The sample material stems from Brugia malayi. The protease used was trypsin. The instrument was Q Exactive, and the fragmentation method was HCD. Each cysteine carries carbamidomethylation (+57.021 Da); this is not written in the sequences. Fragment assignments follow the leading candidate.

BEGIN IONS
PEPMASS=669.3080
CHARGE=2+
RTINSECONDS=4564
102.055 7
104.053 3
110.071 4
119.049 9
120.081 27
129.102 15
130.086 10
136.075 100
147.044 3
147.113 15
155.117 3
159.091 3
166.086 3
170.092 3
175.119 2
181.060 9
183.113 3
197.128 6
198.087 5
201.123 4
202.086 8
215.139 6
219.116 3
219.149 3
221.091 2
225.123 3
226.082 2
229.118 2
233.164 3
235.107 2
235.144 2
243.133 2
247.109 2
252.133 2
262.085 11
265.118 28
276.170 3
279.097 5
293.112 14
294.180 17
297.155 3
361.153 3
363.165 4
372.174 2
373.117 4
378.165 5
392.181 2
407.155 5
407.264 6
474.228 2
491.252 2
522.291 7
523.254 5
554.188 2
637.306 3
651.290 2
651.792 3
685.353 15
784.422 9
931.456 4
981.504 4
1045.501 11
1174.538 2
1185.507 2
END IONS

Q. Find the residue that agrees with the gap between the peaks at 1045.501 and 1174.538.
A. The separation is 129.037, consistent with glutamate (E) at residue mass 129.043.

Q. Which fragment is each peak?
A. 147.113: y1 +K; 294.180: y2 +F; 407.264: y3 +I; 522.291: y4 +D; 685.353: y5 +Y; 784.422: y6 +V; 931.456: y7 +M[Oxidation]; 1045.501: y8 +N; 523.254: y8^2; 1174.538: y9 +E; 293.112: b2 +YE; 407.155: b3 +N; 554.188: b4 +M[Oxidation]; 129.102: y1-H2O; 130.086: y1-NH3; 276.170: y2-H2O; 981.504: y8-CH4SO; 491.252: y8-CH4SO^2; 265.118: a2; 637.306: precursor-CH4SO^2; 201.123: internal DI-CO; 219.116: internal M[Oxidation]V-CO; 229.118: internal DI; 247.109: internal M[Oxidation]V; 262.085: internal NM[Oxidation]; 279.097: internal YD; 361.153: internal NM[Oxidation]V; 378.165: internal VYD; 392.181: internal YDI; 102.055: immonium E; 104.053: immonium M; 120.081: immonium F; 136.075: immonium Y

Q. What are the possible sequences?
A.
#1 YENM[Oxidation]VYDIFK (near certain, 99%)

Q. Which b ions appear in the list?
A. b2, b3 and b4.